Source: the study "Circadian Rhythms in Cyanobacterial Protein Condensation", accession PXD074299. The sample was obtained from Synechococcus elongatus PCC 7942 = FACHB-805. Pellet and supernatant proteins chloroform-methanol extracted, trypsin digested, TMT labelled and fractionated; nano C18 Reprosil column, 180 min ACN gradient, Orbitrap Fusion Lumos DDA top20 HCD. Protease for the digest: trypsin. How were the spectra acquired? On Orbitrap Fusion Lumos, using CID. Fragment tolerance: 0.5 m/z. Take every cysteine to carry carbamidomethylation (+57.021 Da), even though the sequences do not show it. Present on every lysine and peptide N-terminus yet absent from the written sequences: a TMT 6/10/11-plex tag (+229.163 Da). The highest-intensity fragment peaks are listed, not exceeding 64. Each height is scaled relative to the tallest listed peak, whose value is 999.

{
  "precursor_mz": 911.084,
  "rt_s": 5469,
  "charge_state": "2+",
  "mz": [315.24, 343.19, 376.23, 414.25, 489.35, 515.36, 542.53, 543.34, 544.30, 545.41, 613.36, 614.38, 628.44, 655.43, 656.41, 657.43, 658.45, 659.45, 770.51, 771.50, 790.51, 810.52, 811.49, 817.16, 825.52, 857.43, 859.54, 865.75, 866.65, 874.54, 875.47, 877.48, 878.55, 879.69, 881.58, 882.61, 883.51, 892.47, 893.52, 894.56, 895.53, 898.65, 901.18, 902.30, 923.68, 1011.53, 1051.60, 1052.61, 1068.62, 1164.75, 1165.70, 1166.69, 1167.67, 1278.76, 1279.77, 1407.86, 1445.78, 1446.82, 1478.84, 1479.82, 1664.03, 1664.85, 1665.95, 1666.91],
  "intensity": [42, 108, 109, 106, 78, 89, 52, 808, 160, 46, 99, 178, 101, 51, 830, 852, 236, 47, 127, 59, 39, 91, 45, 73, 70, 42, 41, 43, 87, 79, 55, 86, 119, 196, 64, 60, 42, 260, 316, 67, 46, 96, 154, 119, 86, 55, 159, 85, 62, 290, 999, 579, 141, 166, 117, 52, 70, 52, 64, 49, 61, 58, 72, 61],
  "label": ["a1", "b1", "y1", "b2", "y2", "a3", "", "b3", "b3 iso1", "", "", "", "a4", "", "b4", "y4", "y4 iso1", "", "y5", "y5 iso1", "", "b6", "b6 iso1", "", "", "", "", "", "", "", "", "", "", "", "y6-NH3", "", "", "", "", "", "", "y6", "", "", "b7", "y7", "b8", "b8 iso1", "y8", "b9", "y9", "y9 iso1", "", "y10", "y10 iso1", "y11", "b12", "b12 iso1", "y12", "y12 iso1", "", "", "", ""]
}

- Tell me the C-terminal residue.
  It is lysine (K).

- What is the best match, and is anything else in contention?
  LAELPGLQLPALK
Confidence in the match: 99%